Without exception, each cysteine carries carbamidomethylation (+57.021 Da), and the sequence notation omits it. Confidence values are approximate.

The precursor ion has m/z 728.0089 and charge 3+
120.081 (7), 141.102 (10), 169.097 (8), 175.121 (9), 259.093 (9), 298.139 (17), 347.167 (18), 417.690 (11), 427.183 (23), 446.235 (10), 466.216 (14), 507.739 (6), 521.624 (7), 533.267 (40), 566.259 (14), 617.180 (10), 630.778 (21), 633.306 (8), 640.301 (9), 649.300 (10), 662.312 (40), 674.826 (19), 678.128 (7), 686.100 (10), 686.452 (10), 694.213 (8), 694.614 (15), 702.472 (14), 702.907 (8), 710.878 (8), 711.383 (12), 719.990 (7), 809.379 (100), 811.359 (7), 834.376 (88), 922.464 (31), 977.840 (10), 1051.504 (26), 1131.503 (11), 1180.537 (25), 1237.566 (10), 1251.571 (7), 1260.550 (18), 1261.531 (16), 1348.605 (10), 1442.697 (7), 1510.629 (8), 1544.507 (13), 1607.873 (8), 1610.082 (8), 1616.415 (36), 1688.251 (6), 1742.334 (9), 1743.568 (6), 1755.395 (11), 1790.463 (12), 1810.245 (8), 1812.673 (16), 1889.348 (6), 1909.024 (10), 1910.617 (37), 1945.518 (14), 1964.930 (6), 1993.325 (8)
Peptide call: GHPDLQ(deam)GQPAEEIFESVGDR
Estimated confidence: highly likely
Alternatives: GHPDLQGQ(deam)PAEEIFESVGDR (less likely)
Localization is not certain.
Modifications: deamidation on Q6; Formula: C93H140N26O35; Precursor error: +3.4 ppm; Cleavages seen: 12 of 19; Species: Homo sapiens; Measured neutral mass: 2181.005 Da; Order not fixed by the main ion series: G1-Q6, G7-Q8, G18-D19
Fragment annotation (best match): 809.38 -> y7 | 834.38 -> b8 | 662.31 -> y6 | 533.27 -> y5 | 922.46 -> y8 | 1051.50 -> y9 | 1180.54 -> y10 | 427.18 -> internal PAEE | 630.78 -> b12^2 | 674.83 -> y12^2 | 1260.55 -> b12 | 347.17 -> y3 | 298.14 -> internal PAE | 466.22 -> b9^2 | 566.26 -> b11^2 | 1131.50 -> b11 | 417.69 -> b8^2 | 446.24 -> y4 | 649.30 -> b6 | 141.10 -> internal PA-28 | 175.12 -> y1 | 259.09 -> internal EE | 169.10 -> internal PA | 120.08 -> imm(F) | 1251.57 -> y11

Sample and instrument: This sample is of Homo sapiens origin. The sample: strain: Kit225; material: T-cells; silac mix: unstimulated (light), IL-2 5 min (medium), IL-15 5 min (heavy); method: triple SILAC, Q Exactive; extract: phosphotyrosine immunoprecipitation, TiO2 phosphopeptide enrichment. Proteins were proteolysed with trypsin. For these spectra the fragmentation method was HCD.